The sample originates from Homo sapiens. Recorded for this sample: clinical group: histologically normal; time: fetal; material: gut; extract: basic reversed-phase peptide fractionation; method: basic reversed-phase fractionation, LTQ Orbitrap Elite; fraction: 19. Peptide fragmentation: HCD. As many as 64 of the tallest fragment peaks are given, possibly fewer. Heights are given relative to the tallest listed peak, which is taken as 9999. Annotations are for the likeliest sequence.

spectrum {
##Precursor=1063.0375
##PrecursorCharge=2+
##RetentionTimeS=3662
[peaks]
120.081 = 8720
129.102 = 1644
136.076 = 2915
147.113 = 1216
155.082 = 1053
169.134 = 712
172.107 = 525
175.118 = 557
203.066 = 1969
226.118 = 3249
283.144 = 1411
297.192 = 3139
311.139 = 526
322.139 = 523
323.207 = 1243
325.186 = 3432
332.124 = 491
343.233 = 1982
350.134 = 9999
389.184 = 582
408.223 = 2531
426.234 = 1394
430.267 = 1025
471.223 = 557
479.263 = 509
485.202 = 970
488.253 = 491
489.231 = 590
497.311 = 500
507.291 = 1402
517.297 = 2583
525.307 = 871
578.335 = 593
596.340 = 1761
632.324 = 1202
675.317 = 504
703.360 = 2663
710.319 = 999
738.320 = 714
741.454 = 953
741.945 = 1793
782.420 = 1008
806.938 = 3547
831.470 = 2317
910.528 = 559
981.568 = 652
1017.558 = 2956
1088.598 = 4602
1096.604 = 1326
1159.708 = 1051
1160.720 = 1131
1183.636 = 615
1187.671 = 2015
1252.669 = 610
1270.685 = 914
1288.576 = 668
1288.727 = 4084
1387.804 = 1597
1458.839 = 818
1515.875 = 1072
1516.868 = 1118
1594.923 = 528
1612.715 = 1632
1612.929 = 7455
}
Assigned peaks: 147.113 y1+; 343.233 y3+; 430.267 y4+; 517.297 y5+; 632.324 y6+; 703.360 y7+; 806.938 y16++; 203.066 b2+; 350.134 b3+; 129.102 y1-H2O+; 1270.685 y12-H2O+; 332.124 b3-H2O+; 322.139 a3+; 226.118 int. PGA; 325.186 int. PGAV; 389.184 int. YPGA; 426.234 int. PGAVT; 120.081 imm. F; 136.076 imm. Y
Interpretation: SDFYPGAVTVAWKADSSPVK 99%
Mods: none; Elemental formula: C98H145N23O30; Theoretical neutral mass: 2124.0528 Da; Intensity explained: 44%; Precursor neutral mass: 2124.060 Da